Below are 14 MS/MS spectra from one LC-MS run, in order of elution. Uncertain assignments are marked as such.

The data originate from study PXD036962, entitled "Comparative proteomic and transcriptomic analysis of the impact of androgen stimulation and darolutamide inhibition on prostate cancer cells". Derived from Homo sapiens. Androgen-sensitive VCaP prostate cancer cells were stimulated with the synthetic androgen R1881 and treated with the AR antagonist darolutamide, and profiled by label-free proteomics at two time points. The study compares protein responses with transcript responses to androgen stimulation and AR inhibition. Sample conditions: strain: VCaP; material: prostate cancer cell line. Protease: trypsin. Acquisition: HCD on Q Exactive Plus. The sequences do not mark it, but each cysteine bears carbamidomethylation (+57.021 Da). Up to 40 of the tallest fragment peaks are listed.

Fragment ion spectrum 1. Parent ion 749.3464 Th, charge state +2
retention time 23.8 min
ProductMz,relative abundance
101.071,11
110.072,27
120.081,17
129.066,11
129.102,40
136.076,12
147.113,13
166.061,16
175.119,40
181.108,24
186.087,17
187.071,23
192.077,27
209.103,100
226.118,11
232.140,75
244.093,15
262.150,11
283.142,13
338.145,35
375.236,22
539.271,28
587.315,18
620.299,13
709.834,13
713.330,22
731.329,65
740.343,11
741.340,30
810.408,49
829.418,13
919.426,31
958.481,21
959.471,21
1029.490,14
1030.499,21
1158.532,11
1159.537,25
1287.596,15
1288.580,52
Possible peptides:
* AGGAGASSEPPGPSEAR (confidence 90%)
Labelled peaks:
101.071,a2
129.066,b2
175.119,y1
186.087,b3
740.343,precursor-H2O 2+
810.408,y8

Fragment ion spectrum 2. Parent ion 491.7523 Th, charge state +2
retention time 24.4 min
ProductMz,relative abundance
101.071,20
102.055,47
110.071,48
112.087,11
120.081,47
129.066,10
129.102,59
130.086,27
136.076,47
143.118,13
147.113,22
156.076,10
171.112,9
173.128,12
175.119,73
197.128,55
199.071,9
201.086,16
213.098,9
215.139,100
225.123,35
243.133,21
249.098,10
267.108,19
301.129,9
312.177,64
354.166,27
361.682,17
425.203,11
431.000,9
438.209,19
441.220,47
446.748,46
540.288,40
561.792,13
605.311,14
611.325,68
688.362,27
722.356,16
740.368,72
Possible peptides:
* ELEAVEHR (confidence 99%)
Labelled peaks:
102.055,a1
110.071,imm H
112.087,imm R-NH3
143.118,int AV-CO
171.112,int AV
175.119,y1
201.086,int EA
215.139,a2
225.123,b2-H2O
243.133,b2
249.098,int EH-H2O
267.108,int EH
312.177,y2
354.166,b3-H2O
361.682,y6-H2O 2+
425.203,b4-H2O
441.220,y3
540.288,y4
611.325,y5
722.356,y6-H2O
740.368,y6

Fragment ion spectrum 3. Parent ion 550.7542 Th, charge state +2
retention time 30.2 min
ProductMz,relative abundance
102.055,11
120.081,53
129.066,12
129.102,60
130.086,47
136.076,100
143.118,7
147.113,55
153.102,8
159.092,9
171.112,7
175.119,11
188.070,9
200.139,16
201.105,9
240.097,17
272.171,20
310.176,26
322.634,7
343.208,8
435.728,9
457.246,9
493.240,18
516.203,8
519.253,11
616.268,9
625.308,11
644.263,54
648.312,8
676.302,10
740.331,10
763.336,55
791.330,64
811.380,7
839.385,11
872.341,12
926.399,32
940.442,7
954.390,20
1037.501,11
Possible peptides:
* DDREQFYK (confidence 99%)
Labelled peaks:
102.055,imm E
120.081,imm F
129.102,y1-H2O
130.086,y1-NH3
136.076,imm Y
147.113,y1
310.176,y2
322.634,b5 2+
435.728,y6 2+
457.246,y3
493.240,y7 2+
516.203,b4
616.268,a5
644.263,b5
763.336,a6
791.330,b6
926.399,a7
954.390,b7

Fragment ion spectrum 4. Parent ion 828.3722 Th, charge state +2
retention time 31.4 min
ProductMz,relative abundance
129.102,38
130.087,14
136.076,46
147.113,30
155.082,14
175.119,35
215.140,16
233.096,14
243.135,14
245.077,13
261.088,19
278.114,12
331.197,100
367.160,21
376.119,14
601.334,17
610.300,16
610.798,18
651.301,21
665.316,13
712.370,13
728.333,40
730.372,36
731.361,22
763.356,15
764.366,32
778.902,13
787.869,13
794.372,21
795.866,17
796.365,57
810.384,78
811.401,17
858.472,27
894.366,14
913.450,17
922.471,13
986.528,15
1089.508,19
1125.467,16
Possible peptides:
* MEDETQKELETM[+15.9949]R (confidence 90%)
Labelled peaks:
175.119,y1
233.096,a2
261.088,b2
376.119,b3
601.334,y5-CH4SO
665.316,y5
730.372,y6-CH4SO
794.372,y6
796.365,precursor-CH4SO 2+
858.472,y7-CH4SO
922.471,y7
986.528,y8-CH4SO

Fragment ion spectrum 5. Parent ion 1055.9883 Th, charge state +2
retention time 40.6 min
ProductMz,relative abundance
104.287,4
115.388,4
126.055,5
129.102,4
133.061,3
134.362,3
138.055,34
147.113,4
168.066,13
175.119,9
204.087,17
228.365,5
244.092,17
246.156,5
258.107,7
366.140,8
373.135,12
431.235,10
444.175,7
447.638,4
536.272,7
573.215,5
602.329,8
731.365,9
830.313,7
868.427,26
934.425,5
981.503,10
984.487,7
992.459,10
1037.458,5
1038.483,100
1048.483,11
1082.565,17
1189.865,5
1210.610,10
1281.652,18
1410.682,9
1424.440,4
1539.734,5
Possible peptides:
* DQEAEQEAQTIHEENIAR (confidence 99%)
Labelled peaks:
175.119,y1
244.092,b2
246.156,y2
373.135,b3
444.175,b4
573.215,b5
602.329,y5
731.365,y6
830.313,b7
868.427,y7
934.425,y16 2+
981.503,y8
1082.565,y9
1210.610,y10
1281.652,y11
1410.682,y12

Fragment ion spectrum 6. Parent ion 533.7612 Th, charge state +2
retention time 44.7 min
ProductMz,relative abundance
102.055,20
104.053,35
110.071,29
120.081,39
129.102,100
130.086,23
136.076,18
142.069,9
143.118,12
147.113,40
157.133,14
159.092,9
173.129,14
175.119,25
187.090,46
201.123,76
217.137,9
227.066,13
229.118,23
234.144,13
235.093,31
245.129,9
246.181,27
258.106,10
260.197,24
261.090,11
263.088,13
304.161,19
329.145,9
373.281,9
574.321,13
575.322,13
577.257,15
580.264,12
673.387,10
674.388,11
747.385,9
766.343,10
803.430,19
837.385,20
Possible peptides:
* M[+15.9949]SESQDIKL (confidence 60%)
* MMSPTGSNLK with an M+1 precursor (confidence 10%)
Different peptides fit this precursor.
Labelled peaks (first sequence):
102.055,imm E
104.053,imm M
260.197,y2
373.281,y3

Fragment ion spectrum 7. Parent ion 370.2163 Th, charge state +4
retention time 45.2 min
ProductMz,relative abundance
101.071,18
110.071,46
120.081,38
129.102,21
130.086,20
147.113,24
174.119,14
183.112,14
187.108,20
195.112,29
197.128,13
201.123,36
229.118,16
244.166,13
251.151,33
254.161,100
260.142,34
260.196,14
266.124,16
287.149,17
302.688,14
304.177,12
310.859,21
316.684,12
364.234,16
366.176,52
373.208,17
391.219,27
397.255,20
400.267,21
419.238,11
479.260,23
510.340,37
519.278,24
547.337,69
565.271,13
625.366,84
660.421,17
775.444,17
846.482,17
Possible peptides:
* RPHQIADLFRPK (confidence 99%)
Labelled peaks:
101.071,imm Q
110.071,imm H
120.081,imm F
129.102,y1-H2O
130.086,y1-NH3
147.113,y1
187.108,b3-H2O 2+
201.123,int DL-CO
229.118,int DL
244.166,y2
254.161,b2
260.142,b4 2+
266.124,int HQ
304.177,int FR
316.684,b5 2+
373.208,b3-H2O
391.219,b3
400.267,y3
519.278,b4
547.337,y4
660.421,y5
775.444,y6
846.482,y7

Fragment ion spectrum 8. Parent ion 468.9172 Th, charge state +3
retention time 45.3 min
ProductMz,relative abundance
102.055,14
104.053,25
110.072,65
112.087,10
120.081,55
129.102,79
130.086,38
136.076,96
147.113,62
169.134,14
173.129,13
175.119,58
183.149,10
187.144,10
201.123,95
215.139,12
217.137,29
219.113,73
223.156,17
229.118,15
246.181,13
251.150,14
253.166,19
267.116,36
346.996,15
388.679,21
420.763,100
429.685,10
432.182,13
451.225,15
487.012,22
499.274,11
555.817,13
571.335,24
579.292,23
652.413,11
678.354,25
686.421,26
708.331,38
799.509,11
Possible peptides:
* YMLGTNHQLTVK (confidence 90%)
Labelled peaks:
104.053,imm M
110.072,imm H
129.102,y1-H2O
130.086,y1-NH3
136.076,imm Y
147.113,y1
246.181,y2
267.116,a2
499.274,y9 2+
555.817,y10 2+
571.335,y5-NH3

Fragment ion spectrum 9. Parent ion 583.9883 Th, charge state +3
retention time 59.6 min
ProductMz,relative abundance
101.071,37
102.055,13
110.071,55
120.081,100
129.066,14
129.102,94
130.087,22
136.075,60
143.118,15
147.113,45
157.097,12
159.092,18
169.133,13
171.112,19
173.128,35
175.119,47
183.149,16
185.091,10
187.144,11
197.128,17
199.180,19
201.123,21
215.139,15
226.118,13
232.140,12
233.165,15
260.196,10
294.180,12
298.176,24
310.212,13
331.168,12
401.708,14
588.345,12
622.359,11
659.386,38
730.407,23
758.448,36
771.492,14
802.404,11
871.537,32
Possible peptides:
* KISEFQSSIENLQVK (confidence 60%)
Labelled peaks:
101.071,imm Q
102.055,imm E
120.081,imm F
129.102,y1-H2O
130.087,y1-NH3
147.113,y1
401.708,b7-H2O 2+
730.407,y6
802.404,b14 2+
Apparently also in the isolation window: SPILVATAVAAR [z=2] - y1 175.119, b2 185.091, b3 298.176, y6 588.345, y7 659.386, y8 758.448, y9 871.537

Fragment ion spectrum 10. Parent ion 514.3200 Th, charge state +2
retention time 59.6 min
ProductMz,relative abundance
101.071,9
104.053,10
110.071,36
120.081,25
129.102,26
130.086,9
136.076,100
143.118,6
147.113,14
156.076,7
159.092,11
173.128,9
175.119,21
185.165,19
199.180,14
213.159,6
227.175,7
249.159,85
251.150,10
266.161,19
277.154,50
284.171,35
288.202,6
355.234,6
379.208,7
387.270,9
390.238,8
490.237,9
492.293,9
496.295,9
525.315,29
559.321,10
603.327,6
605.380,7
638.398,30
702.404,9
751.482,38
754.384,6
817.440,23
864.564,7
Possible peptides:
* YLLLGAIHK (confidence 99%)
Labelled peaks:
110.071,imm H
129.102,y1-H2O
130.086,y1-NH3
136.076,imm Y
147.113,y1
199.180,int LL-CO
227.175,int LL
249.159,a2
251.150,int IH
266.161,y2-H2O
277.154,b2
284.171,y2
355.234,int LLGA
379.208,int GAIH
390.238,b3
525.315,y5
638.398,y6
751.482,y7
864.564,y8

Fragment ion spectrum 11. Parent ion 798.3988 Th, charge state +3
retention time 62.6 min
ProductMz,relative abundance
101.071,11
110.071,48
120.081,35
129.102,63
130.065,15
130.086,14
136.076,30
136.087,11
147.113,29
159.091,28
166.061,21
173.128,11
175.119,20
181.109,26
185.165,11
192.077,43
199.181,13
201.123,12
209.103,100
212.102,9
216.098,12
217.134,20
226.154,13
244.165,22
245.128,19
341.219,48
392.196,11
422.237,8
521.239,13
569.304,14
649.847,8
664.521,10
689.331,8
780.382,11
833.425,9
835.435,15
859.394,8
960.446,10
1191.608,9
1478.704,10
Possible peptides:
* AHPFFESVTWENLHQQTPPK (confidence 90%)
Labelled peaks:
101.071,imm Q
110.071,imm H
120.081,imm F
129.102,y1-H2O
130.086,y1-NH3
147.113,y1
159.091,imm W
173.128,int VT-CO
181.109,a2
201.123,int VT
209.103,b2
217.134,int PF-CO
226.154,y2-H2O
244.165,y2
245.128,int PF
341.219,y3
392.196,int PFF
521.239,int PFFE
835.435,y7
1191.608,y10

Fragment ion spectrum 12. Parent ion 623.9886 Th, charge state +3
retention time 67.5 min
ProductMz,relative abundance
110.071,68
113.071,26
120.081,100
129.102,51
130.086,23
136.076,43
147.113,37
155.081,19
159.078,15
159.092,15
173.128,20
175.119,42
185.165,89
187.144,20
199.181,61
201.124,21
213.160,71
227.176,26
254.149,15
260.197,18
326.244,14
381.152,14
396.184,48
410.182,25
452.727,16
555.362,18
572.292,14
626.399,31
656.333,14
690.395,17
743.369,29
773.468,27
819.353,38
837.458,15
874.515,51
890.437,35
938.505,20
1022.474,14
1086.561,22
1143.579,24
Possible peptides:
* GMLHQDHITFAM[+15.9949]LLAR (confidence 90%)
Labelled peaks:
110.071,imm H
120.081,imm F
175.119,y1
381.152,int HQD
410.182,b7 2+
555.362,y5-CH4SO
626.399,y6-CH4SO
690.395,y6
773.468,y7-CH4SO
819.353,b7
837.458,y7
874.515,y8-CH4SO
938.505,y8

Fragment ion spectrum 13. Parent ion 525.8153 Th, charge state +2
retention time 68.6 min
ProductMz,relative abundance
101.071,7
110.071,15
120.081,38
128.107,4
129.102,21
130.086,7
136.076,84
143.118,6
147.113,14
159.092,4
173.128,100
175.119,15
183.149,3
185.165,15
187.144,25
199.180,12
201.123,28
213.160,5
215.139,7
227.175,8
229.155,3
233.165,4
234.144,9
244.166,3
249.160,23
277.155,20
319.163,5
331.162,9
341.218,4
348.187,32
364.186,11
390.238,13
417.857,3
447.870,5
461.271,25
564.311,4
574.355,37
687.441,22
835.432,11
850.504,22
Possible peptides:
* SLYLLINSK (confidence 99%)
Labelled peaks:
129.102,y1-H2O
130.086,y1-NH3
136.076,imm Y
147.113,y1
173.128,a2
199.180,int LL-CO
201.123,b2
227.175,int LL
234.144,y2
249.160,int LY-CO
277.155,int LY
331.162,y3-NH3
341.218,int LIN
348.187,y3
364.186,b3
390.238,int LYL
461.271,y4
574.355,y5
687.441,y6
850.504,y7

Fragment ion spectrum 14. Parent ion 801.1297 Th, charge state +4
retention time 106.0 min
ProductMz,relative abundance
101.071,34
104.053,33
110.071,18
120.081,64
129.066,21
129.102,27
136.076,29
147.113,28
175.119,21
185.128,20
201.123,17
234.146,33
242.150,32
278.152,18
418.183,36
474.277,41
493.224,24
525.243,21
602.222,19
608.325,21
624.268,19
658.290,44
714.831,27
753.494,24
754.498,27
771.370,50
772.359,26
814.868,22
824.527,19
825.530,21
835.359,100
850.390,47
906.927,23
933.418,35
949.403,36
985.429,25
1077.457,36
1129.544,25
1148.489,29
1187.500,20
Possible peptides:
* KHSADVMSEMAQIAEALLQAGANPNM[+15.9949]QDSK (confidence 90%)
Labelled peaks:
101.071,imm Q
104.053,imm M
110.071,imm H
129.066,int AG
129.102,y1-H2O
147.113,y1
185.128,int IA
234.146,y2
242.150,int QI
418.183,y7 2+
493.224,b9 2+
602.222,int PNM[+15.9949]QD
624.268,y5
658.290,b12 2+
714.831,b13 2+
814.868,b15 2+
835.359,y7
850.390,b16 2+
906.927,b17 2+
949.403,y8
985.429,b9
1077.457,y10
1148.489,y11
1187.500,b11